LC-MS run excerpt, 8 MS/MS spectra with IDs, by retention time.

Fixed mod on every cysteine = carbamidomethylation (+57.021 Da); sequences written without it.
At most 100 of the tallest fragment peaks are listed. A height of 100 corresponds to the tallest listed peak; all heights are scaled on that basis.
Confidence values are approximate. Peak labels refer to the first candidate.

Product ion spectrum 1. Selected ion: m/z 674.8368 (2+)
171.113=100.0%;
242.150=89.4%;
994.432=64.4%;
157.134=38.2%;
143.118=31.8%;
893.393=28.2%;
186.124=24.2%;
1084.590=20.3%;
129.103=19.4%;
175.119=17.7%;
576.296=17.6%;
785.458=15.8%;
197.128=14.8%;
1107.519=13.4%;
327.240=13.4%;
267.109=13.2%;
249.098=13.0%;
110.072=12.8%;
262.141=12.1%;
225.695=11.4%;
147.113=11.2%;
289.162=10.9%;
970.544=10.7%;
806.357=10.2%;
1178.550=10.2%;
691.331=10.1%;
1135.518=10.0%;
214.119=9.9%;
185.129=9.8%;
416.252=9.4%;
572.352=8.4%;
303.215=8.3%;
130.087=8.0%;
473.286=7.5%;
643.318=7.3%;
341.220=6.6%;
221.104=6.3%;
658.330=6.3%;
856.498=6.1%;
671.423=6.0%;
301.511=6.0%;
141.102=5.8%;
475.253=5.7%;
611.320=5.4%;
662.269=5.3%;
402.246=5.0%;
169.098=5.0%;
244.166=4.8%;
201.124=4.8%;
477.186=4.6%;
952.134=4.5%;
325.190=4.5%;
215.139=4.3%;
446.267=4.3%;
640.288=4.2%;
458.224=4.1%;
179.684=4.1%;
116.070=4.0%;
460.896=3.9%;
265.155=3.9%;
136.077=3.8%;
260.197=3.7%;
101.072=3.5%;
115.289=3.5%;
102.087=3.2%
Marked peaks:
ion	m/z
y1-H2O	129.10
y1-NH3	130.09
a2	143.12
y1	147.11
AI-CO internal	157.13
b2	171.11
AI internal	185.13
NV-CO internal	186.12
IT-H2O internal	197.13
NV internal	214.12
IT internal	215.14
b3	242.15
y2	262.14
y4-NH3	458.22
y4	475.25
y5	576.30
b7	658.33
y6	691.33
y7	806.36
y8	893.39
y9	994.43
y10	1107.52
y11	1178.55
Match: VAAITSDDTNVDK
Confidence: 99%
Formula: C55H93N15O24; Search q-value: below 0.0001

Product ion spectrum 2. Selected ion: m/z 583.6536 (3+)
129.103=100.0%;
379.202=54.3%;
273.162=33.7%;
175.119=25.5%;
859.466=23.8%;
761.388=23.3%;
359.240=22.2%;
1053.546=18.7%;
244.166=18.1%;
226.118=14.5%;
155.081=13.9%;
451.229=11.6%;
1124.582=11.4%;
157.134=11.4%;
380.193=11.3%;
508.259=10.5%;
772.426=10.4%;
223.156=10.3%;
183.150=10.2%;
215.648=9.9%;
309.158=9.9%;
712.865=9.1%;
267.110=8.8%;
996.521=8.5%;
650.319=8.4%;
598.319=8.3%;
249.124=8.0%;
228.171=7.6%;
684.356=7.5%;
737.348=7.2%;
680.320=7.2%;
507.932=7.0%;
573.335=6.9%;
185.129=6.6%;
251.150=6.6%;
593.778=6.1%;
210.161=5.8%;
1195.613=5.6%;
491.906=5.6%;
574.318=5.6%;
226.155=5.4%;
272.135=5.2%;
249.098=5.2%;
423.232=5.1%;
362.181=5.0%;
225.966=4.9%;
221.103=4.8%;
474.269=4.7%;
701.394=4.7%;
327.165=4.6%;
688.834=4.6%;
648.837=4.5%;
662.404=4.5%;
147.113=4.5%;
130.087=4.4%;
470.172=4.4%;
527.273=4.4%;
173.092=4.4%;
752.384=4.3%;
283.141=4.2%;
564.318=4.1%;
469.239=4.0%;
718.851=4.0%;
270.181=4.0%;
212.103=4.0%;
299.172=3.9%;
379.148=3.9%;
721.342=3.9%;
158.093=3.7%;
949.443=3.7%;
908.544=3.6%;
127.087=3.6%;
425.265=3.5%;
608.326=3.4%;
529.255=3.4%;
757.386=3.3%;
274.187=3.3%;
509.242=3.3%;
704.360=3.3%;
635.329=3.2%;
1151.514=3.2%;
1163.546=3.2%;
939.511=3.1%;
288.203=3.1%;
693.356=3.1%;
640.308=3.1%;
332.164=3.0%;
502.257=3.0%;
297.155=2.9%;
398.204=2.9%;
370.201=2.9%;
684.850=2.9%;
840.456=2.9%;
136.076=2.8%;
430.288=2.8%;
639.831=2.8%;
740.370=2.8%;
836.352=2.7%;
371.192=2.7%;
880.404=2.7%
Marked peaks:
ion	m/z
y1-NH3	158.09
y1	175.12
b2-H2O	210.16
PGA internal	226.12
b2	228.17
y2	288.20
AQV internal	299.17
PGAT internal	327.17
y3	359.24
PGATA internal	398.20
PGATAA internal	469.24
y4	474.27
y16+++	507.93
y10++	527.27
y5	573.34
y12++	598.32
y13-H2O++	639.83
y13++	648.84
y14++	684.36
y6	701.39
y15-NH3++	704.36
y15++	712.87
y16-H2O++	752.38
y16++	761.39
y7	772.43
y8	859.47
y9	996.52
y10	1053.55
y11	1124.58
y12	1195.61
Match: KVPGATAAGHSAQVDALR
Confidence: 99%
Formula: C74H125N25O24; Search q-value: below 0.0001

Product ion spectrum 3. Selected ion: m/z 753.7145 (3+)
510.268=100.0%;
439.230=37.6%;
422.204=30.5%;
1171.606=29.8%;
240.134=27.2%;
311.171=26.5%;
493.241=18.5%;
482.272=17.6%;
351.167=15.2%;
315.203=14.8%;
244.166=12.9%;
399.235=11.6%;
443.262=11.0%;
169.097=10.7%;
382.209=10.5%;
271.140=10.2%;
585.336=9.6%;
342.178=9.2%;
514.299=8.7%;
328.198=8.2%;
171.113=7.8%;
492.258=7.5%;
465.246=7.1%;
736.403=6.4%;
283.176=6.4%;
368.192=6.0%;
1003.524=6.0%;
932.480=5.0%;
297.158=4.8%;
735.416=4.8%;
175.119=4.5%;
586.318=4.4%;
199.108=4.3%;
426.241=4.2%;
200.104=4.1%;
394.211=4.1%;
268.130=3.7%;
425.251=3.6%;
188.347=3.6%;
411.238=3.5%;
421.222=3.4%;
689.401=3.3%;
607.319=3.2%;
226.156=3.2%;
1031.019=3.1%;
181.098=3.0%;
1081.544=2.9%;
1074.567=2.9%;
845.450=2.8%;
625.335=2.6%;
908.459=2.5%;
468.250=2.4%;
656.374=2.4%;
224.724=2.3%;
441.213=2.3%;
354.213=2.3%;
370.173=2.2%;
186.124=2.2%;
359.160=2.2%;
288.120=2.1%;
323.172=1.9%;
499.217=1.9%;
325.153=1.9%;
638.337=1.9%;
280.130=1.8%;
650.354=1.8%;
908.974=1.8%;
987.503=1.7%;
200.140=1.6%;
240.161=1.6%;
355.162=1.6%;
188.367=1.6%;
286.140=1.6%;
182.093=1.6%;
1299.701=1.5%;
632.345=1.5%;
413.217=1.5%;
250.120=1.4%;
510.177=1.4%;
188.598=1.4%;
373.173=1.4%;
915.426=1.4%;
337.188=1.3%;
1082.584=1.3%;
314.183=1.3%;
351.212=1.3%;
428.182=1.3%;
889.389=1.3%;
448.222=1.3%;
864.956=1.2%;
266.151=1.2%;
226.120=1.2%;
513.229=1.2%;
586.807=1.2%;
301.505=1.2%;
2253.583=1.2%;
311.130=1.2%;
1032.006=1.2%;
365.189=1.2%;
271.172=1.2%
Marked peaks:
ion	m/z
a2	171.11
y1	175.12
b2-H2O	181.10
b2	199.11
b3-H2O	268.13
b3	286.14
b4-H2O	355.16
b4	373.17
y3-H2O	399.24
b6-H2O	513.23
y12++	586.32
y5	632.35
y13++	650.35
y8	845.45
y18++	864.96
b10	889.39
y19++	908.46
y9	932.48
y21++	987.50
y10	1003.52
y22++	1031.02
y11	1074.57
y23++	1081.54
y12	1171.61
y13	1299.70
Match: PTSSASATDAAKPAASGGVQSLER
Confidence: 99%
Formula: C92H155N29O37; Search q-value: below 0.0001

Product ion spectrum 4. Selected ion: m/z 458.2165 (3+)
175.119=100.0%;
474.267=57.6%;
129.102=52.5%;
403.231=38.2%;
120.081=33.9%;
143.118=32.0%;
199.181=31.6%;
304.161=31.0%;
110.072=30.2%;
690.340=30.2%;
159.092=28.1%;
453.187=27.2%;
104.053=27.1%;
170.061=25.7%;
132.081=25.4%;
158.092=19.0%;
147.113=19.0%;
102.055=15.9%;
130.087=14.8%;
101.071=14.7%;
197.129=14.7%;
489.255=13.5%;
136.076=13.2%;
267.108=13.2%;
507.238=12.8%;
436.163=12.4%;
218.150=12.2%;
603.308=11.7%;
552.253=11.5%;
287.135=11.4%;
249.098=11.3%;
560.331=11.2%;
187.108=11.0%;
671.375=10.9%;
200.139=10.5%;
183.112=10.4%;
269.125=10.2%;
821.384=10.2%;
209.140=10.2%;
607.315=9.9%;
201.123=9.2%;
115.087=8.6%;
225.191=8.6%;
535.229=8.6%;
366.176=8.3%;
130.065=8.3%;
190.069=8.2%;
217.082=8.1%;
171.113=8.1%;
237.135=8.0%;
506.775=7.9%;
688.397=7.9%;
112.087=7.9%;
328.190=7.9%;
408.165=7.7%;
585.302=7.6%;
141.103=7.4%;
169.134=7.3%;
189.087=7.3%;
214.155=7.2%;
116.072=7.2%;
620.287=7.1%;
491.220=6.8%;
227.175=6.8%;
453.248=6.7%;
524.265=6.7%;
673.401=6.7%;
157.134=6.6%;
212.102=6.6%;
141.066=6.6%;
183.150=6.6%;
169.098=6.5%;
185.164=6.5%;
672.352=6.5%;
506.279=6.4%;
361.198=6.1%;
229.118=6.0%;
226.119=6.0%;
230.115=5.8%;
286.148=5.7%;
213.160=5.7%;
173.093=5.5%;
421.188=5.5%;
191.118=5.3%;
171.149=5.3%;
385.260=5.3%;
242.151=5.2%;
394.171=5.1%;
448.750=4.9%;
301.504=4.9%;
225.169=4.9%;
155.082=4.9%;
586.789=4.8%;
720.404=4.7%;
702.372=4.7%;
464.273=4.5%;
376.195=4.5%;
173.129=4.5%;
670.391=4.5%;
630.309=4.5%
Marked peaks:
ion	m/z
imm(E)	102.06
imm(M)	104.05
imm(H)	110.07
imm(R-NH3)	112.09
y1-NH3	158.09
imm(W)	159.09
y1	175.12
y2-H2O	286.15
y2-NH3	287.14
y2	304.16
EHV internal	366.18
y3	403.23
b3	453.19
y4	474.27
a4	524.27
b4	552.25
y5-H2O	585.30
y5	603.31
y6	690.34
y7	821.38
Match: WEHVMSEAVER
Confidence: 99%
Formula: C59H89N17O19S; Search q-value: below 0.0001

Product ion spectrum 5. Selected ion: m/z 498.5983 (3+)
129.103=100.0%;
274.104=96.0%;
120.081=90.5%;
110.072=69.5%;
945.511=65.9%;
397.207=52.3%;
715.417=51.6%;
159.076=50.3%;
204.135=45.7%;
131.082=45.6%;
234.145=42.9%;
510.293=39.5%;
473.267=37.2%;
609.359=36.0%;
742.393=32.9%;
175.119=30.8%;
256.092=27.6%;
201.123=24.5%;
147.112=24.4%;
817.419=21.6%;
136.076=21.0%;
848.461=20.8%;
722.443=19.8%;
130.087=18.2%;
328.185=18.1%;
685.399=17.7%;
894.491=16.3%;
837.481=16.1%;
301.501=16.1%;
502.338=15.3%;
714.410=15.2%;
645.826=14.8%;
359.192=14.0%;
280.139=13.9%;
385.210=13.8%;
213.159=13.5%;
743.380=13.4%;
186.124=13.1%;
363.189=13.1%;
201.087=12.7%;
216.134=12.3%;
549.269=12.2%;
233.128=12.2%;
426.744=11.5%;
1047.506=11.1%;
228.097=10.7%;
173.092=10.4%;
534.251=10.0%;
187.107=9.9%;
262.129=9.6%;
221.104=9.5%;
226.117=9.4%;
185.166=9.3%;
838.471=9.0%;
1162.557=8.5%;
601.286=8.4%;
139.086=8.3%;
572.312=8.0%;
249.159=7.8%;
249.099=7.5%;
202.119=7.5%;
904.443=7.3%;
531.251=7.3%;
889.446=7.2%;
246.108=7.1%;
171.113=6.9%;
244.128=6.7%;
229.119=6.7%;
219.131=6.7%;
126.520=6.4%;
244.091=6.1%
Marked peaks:
ion	m/z
imm(F)	120.08
y1-H2O	129.10
y1-NH3	130.09
imm(Y)	136.08
y1	147.11
y2-H2O	186.12
y2-NH3	187.11
y2	204.14
a2	216.13
b2-H2O	226.12
b2	244.13
y8++	473.27
b5-H2O	531.25
b5	549.27
y5	572.31
b11++	645.83
y6	685.40
y7	848.46
b8-H2O	904.44
y8	945.51
Match: KDGTFPYLRPDGK
Confidence: 99%
Formula: C68H104N18O20; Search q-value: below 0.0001
Probable second peptide in the scan: TGDIVLYSK (2+), giving b2 159.08, y2 234.15, b3 274.10, y3 397.21, y4 510.29, y5 609.36, y6 722.44, y8 894.49

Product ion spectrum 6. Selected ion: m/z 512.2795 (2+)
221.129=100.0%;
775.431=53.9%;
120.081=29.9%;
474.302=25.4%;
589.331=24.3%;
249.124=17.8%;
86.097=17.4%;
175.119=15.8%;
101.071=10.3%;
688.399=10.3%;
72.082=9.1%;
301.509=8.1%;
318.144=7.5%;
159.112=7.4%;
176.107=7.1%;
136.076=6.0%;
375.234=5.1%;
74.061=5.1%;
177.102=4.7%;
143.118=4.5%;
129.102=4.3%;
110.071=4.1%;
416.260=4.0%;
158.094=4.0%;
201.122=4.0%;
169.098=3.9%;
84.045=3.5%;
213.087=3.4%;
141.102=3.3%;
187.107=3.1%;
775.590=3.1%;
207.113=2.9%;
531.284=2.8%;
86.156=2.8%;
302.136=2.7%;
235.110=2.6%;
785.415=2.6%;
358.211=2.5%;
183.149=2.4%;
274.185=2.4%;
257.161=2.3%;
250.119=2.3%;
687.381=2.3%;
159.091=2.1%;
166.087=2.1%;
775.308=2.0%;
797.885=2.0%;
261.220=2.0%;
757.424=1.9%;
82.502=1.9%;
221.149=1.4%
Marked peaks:
ion	m/z
imm(V)	72.08
a1	74.06
imm(F)	120.08
y1-NH3	158.09
SV-CO internal	159.11
SV-H2O internal	169.10
y1	175.12
SV internal	187.11
VT internal	201.12
a2	221.13
b2	249.12
y2-NH3	257.16
y2	274.19
SVD internal	302.14
b3-H2O	318.14
y3-NH3	358.21
y3	375.23
y4	474.30
y5	589.33
y6	688.40
y7-H2O	757.42
y7	775.43
Match: TFSVDVTVR
Confidence: 99%
Formula: C45H74N12O15; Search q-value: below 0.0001

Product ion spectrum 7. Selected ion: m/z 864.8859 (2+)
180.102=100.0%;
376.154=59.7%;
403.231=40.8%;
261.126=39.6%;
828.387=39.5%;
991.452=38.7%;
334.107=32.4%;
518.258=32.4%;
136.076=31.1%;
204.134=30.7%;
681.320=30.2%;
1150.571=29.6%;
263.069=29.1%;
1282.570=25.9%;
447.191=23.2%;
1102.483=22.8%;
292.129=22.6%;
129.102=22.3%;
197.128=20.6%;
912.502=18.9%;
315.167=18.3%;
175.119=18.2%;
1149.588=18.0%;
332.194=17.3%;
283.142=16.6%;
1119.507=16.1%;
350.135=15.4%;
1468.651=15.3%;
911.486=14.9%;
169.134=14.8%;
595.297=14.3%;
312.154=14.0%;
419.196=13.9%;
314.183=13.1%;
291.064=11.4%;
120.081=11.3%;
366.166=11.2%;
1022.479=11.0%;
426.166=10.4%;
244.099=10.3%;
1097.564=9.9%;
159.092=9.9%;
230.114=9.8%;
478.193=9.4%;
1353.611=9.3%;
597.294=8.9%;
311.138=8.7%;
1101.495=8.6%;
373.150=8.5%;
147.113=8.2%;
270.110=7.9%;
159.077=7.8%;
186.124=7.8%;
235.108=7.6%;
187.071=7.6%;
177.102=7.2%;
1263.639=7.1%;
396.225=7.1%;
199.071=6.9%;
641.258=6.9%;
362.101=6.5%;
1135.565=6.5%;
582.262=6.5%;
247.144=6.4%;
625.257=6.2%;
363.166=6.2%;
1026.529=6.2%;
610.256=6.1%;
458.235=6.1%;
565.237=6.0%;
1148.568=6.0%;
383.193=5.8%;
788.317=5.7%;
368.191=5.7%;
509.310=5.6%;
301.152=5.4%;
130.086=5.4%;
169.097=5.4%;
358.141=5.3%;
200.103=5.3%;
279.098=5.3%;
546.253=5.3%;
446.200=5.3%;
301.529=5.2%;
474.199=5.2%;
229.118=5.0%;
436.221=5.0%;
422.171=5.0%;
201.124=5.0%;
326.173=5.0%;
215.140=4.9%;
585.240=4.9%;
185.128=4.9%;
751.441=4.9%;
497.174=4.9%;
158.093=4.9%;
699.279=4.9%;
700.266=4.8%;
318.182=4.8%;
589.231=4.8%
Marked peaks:
ion	m/z
imm(F)	120.08
y1-H2O	129.10
y1-NH3	130.09
imm(Y)	136.08
y1	147.11
y2-H2O	186.12
b2-CH4SO	197.13
y2	204.13
b2	261.13
b3-CH4SO	312.15
y3-H2O	314.18
y3-NH3	315.17
y3	332.19
M(ox)DA internal	334.11
DAY internal	350.14
b3-H2O	358.14
AYQ internal	363.17
b3	376.15
b4-CH4SO	383.19
y4	403.23
a4	419.20
FYD internal	426.17
b4	447.19
YFY internal	474.20
DAYQ internal	478.19
M(ox)DAY internal	497.17
y5	518.26
b5-CH4SO	546.25
a5	582.26
YFYD internal	589.23
b5	610.26
y6	681.32
y7	828.39
y8	991.45
y9-H2O	1101.50
y9-NH3	1102.48
y9	1119.51
y10	1282.57
y11	1353.61
y12	1468.65
Match: LM(ox)DAYQYFYDAQGK
Confidence: 99%
Formula: C79H109N17O25S; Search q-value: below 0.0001

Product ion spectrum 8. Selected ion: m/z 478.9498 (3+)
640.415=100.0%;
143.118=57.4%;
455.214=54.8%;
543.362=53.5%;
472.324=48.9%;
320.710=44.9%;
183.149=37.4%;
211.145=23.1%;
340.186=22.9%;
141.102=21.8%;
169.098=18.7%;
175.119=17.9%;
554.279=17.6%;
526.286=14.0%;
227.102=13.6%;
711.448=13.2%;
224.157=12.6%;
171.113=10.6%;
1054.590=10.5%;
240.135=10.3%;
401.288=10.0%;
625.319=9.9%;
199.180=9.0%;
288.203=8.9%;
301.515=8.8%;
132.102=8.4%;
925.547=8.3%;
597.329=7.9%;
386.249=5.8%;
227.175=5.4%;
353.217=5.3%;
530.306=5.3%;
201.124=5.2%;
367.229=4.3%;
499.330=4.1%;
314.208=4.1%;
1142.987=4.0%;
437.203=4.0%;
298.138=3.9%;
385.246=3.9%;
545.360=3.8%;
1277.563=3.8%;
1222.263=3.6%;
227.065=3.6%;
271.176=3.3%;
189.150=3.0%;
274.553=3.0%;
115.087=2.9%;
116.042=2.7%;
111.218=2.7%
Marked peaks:
ion	m/z
AP-CO internal	141.10
a2	143.12
AP internal	169.10
b2	171.11
y1	175.12
LP-CO internal	183.15
LL-CO internal	199.18
LP internal	211.15
LL internal	227.18
APA internal	240.14
y2-NH3	271.18
y2	288.20
y6++	320.71
PLE internal	340.19
PAAL internal	353.22
y3	401.29
PLED internal	455.21
y4	472.32
y5	543.36
PLEDV internal	554.28
a6	597.33
b6	625.32
y6	640.42
y7	711.45
y9	925.55
y10	1054.59
Match: GLPLEDVAPAALLR
Confidence: 99%
Formula: C65H111N17O19; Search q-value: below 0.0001

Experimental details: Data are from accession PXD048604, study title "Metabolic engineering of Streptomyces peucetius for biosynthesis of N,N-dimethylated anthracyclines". Species sampled: Streptomyces peucetius subsp. caesius. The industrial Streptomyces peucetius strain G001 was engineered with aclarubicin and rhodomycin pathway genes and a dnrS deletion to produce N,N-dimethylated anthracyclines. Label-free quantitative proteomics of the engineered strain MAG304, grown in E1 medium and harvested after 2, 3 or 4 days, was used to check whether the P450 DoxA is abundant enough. Protease used: trypsin. Acquisition: HCD on Q Exactive HF.